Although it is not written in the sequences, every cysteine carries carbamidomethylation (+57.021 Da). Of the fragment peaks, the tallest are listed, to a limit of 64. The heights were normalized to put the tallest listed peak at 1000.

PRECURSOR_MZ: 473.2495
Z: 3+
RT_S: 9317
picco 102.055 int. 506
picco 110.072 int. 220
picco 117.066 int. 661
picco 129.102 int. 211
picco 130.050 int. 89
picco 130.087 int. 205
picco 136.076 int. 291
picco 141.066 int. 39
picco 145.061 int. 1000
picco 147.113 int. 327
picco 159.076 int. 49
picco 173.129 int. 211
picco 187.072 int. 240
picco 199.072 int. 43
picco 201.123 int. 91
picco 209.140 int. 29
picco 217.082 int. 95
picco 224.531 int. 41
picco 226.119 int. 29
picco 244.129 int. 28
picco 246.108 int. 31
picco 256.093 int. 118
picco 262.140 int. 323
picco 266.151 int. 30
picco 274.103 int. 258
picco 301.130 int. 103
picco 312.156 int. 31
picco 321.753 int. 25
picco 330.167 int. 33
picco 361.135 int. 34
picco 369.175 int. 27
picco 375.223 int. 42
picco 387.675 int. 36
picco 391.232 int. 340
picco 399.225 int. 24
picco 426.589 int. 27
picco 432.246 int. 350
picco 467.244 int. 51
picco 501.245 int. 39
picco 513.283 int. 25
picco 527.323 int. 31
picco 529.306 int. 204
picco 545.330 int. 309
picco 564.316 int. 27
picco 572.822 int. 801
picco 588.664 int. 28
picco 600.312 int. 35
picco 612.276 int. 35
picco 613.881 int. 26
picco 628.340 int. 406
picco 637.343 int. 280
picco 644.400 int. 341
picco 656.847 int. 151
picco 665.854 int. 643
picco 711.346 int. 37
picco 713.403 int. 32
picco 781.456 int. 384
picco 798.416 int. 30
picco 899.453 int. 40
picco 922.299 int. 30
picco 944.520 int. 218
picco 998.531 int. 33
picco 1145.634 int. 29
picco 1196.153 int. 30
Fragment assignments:
147.11 y1 +K
262.14 y2 +D
375.22 y3 +L
432.25 y4 +G
545.33 y5 +L
644.40 y6 +V
781.46 y7 +H
391.23 y7(2+)
944.52 y8 +Y
529.31 y9(2+) +L
572.82 y10(2+) +S
637.34 y11(2+) +E
665.85 y12(2+) +G
145.06 b2 +SG
274.10 b3 +E
361.14 b4 +S
387.68 b7(2+) +LYH
129.10 y1-H2O
130.09 y1-NH3
244.13 y2-H2O
527.32 y5-H2O
628.34 y11-H2O(2+)
656.85 y12-H2O(2+)
256.09 b3-H2O
117.07 a2
246.11 a3
467.24 p-H2O(3+)
159.08 int GE-CO
173.13 int SL-CO
187.07 int GE
199.07 int ES-H2O
201.12 int SL
217.08 int ES
301.13 int YH
312.16 int ESL-H2O
330.17 int ESL
399.23 int LGLD
501.25 int SLYH
513.28 int LYHV
102.06 imm. E
110.07 imm. H
136.08 imm. Y
Assignment: SGESLYHVLGLDK
Confidence: 0.99
Modifications: none | Formula: C63H100N16O21 | Theoretical neutral mass: 1416.7249 Da | Explained intensity: 93% | Bond coverage: 12 of 12 | Protein match: DnaJ homolog subfamily C member 5 (DNAJC5, Q9H3Z4) | Location: 12-24 | Observed mass: 1416.727 Da | Order not shown by the fragments: none

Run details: Source species: Homo sapiens. For these spectra the fragmentation method was HCD.